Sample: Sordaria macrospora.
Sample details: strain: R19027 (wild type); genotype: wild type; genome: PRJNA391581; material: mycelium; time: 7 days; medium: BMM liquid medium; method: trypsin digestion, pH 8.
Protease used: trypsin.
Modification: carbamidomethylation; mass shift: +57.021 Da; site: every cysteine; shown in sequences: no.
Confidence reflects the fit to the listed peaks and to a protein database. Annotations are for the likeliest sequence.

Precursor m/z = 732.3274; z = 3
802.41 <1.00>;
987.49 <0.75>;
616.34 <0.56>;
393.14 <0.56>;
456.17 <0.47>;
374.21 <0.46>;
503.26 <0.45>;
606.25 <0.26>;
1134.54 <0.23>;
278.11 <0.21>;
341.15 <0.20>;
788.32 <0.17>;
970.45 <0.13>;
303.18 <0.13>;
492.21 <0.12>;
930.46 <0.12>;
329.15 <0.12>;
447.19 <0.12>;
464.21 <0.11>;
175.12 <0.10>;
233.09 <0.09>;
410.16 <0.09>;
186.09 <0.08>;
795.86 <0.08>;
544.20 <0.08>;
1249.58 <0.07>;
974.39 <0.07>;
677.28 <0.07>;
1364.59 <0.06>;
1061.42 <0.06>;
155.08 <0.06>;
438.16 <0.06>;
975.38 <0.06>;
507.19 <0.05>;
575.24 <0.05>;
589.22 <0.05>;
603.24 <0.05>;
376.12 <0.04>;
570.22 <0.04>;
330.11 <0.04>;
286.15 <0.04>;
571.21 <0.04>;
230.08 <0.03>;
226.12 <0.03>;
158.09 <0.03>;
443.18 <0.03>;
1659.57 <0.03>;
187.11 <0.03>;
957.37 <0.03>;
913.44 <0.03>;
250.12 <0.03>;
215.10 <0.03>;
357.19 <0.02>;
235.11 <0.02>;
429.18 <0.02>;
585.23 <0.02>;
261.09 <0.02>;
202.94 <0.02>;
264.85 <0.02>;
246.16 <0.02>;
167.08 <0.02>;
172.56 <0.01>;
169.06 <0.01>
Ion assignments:
y8	802.41
y10	987.49
y6	616.34
b3	393.14
internal PGADD	456.17
y4	374.21
y5	503.26
b5	606.25
b2	278.11
internal PGAD	341.15
y10-17	970.45
y3	303.18
b4	492.21
y9	930.46
internal NDV	329.15
a4	464.21
y1	175.12
internal GQ	186.09
y12	1249.58
b10	1061.42
internal PG	155.08
b5-17	589.22
internal PGADDF	603.24
b3-17	376.12
y3-17	286.15
internal ND	230.08
internal PGA	226.12
y1-17	158.09
internal DV-28	187.11
y9-17	913.44
a2	250.12
internal DV	215.10
y4-17	357.19
b2-17	261.09
y2	246.16
First choice: YNDVNPGADDFGQADLEAGAR (confidence 0.99)
Formula: C92H135N27O36
Precursor mass error: +1.9 ppm
Bonds covered: 15 of 20
Organism: Sordaria macrospora
Precursor neutral mass: 2193.960 Da